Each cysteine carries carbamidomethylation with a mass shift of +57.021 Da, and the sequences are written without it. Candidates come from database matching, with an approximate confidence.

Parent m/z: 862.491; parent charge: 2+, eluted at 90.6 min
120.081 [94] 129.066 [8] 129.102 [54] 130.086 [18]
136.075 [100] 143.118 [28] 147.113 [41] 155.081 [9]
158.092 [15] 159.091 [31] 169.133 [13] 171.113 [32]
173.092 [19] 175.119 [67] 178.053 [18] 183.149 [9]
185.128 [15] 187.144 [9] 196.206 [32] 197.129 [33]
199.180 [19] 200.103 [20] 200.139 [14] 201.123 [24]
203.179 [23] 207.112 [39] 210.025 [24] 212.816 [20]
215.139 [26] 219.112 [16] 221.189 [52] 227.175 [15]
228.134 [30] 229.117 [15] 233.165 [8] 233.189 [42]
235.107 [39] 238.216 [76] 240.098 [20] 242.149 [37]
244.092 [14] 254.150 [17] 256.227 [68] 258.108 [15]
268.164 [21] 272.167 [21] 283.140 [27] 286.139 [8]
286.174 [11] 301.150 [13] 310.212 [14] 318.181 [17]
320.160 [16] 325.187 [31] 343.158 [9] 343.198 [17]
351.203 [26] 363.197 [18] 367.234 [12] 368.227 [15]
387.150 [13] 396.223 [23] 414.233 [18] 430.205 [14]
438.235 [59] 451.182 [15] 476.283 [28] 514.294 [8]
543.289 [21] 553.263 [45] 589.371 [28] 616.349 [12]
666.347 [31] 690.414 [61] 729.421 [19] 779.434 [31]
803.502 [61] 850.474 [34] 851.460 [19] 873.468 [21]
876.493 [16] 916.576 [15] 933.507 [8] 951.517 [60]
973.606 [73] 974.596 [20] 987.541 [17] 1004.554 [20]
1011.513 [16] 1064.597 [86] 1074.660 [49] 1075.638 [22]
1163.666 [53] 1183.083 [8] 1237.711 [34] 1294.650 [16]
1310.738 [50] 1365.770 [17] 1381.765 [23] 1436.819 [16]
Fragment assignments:
120.081	imm F
129.066	b2
129.102	y1-H2O
130.086	y1-NH3
147.113	y1
242.149	b3
268.164	int(LTA-H2O)
286.174	int(LTA)
318.181	int(AFV)
320.160	int(TAF)
325.187	b4-H2O
343.198	b4
351.203	y3
396.223	b5-H2O
414.233	b5
438.235	y4
543.289	b6-H2O
553.263	y5
666.347	y6
779.434	y7
850.474	y8
933.507	y9-H2O
951.517	y9
1064.597	y10
1163.666	y11
1310.738	y12
1381.765	y13
First choice: AGLTAFVLTALIDSGFK
Reliability: 90%
Lower-ranked matches: -
Modifications: none
Calculated monoisotopic mass: 1722.9556 Da
Intensity explained: 34%
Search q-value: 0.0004
Neutral mass: 1722.967 Da
Residues whose order the peaks leave open: A1-G2, G15-F16

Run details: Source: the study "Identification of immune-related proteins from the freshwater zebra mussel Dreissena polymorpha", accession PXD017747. The analysed material came from Dreissena polymorpha. Proteolysis: trypsin. MS instrument: Q Exactive HF.